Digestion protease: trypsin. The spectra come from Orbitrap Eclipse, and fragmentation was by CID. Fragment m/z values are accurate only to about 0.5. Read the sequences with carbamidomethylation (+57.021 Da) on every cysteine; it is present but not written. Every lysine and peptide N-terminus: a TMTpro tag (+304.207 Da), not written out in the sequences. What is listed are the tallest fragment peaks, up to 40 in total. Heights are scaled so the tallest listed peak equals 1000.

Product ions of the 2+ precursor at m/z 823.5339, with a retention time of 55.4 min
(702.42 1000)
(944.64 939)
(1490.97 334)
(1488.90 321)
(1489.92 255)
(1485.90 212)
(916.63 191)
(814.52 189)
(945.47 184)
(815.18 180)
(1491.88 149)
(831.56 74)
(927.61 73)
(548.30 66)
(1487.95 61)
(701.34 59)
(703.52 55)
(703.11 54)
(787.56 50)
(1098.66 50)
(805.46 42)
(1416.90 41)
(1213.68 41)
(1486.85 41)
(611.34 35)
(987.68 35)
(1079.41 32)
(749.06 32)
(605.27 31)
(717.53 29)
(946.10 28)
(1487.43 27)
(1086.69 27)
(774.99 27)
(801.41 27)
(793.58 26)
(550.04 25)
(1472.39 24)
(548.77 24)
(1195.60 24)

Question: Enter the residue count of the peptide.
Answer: The peptide has 10 residues.

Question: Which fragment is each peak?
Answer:
548.30  y2 +PK
605.27  y3 +G
702.42  y4 +P
987.68  y7 +TAI
1086.69  y8 +V
831.56  b5
944.64  b6 +I
1098.66  b8 +PG
1195.60  b9 +P
927.61  b6-NH3
916.63  a6
945.47  b6 isotope

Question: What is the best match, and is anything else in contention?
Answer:
1. RVVTAIPGPK (confident)

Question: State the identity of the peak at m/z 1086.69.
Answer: The signal at m/z 1086.69 is annotated y8: the last 8 residues (VTAIPGPK), charge 1+.